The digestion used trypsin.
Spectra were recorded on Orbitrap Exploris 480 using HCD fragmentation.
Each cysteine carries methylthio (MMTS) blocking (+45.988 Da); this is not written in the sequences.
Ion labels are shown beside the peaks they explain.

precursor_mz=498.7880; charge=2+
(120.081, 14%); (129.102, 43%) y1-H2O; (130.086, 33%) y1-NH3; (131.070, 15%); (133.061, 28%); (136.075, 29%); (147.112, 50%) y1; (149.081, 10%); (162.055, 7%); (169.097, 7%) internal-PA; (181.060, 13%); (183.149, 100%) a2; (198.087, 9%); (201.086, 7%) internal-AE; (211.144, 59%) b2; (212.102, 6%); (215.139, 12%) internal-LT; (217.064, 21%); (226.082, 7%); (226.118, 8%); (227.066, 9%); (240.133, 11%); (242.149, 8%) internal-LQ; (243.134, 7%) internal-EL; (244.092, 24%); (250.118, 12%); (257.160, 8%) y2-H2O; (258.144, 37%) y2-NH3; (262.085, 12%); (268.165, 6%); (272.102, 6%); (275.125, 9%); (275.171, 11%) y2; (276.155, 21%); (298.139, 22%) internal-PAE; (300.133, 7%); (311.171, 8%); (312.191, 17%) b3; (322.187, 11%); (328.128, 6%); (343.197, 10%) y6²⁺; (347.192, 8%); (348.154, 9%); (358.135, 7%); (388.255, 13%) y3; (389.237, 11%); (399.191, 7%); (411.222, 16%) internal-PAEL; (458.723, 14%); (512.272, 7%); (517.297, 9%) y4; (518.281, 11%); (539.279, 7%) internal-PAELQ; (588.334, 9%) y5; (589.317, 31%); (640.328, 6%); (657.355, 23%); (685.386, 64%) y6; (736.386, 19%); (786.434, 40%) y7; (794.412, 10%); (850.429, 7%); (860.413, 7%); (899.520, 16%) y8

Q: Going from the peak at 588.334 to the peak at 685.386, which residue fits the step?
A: It works out to 97.052, which fits proline (P) (residue mass 97.053).

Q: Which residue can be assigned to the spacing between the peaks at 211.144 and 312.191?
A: The observed gap, 101.047, agrees with the residue mass of threonine (T), 101.048.

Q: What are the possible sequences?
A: PLTPAELQK (0.99)

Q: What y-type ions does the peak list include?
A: y1, y2, y3, y4, y5, y6, y7 and y8.

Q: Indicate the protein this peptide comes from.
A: Cation-transporting ATPase (AXG93_1200s1680, A0A176WM28), residues 949 to 957.

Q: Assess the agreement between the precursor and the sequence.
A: Taking 498.7898 as the calculated m/z, the error equals -3.7 ppm.

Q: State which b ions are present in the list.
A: b2 and b3.